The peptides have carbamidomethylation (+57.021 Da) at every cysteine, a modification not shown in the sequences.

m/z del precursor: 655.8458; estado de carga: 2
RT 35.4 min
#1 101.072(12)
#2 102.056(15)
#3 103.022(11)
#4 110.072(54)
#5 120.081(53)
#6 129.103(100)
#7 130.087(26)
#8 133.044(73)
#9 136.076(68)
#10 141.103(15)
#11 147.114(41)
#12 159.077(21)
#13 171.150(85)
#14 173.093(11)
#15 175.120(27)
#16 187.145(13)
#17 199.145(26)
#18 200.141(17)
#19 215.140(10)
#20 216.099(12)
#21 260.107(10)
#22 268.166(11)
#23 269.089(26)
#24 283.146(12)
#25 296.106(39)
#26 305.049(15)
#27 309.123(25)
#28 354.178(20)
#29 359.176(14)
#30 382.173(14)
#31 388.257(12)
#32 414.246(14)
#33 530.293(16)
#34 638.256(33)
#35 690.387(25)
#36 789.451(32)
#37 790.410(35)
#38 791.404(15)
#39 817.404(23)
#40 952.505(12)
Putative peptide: VVCYVNSTAAVK (high, 99%)
PTMs: only the fixed ones | Monoisotopic mass: 1309.6700 Da | Precursor mass error: +5.4 ppm | Backbone bonds with an ion: 6 of 11 | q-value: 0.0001 | Organism: Kuenenia stuttgartiensis | Observed mass: 1309.677 Da
Matched peaks:
#1 101.072(12) [none]
#2 102.056(15) [none]
#3 103.022(11) [none]
#4 110.072(54) [none]
#5 120.081(53) [none]
#6 129.103(100) [y1-H2O]
#7 130.087(26) [y1-NH3]
#8 133.044(73) [imm(C(cam))]
#9 136.076(68) [imm(Y)]
#10 141.103(15) [none]
#11 147.114(41) [y1]
#12 159.077(21) [none]
#13 171.150(85) [a2]
#14 173.093(11) [none]
#15 175.120(27) [none]
#16 187.145(13) [none]
#17 199.145(26) [b2]
#18 200.141(17) [none]
#19 215.140(10) [none]
#20 216.099(12) [none]
#21 260.107(10) [none]
#22 268.166(11) [none]
#23 269.089(26) [none]
#24 283.146(12) [none]
#25 296.106(39) [none]
#26 305.049(15) [none]
#27 309.123(25) [none]
#28 354.178(20) [none]
#29 359.176(14) [b3]
#30 382.173(14) [none]
#31 388.257(12) [y4]
#32 414.246(14) [none]
#33 530.293(16) [none]
#34 638.256(33) [none]
#35 690.387(25) [y7]
#36 789.451(32) [y8]
#37 790.410(35) [none]
#38 791.404(15) [none]
#39 817.404(23) [none]
#40 952.505(12) [y9]

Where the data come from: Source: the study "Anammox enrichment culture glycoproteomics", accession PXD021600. Organisms in this study: Candidatus Kuenenia stuttgartensis and Candidatus Brocadia sapporoensis. Bead-beating lysis, TCA precipitation, reduction/alkylation, trypsin digestion, HLB desalting, optional ZIC glycopeptide enrichment or in-gel digestion; nanoLC C18 on Q Exactive Plus, DDA top10 (MS2 17K or 140K resolution). The sample: material: enrichment culture biomass. Proteolysis was carried out with trypsin. How were the ions fragmented? By HCD.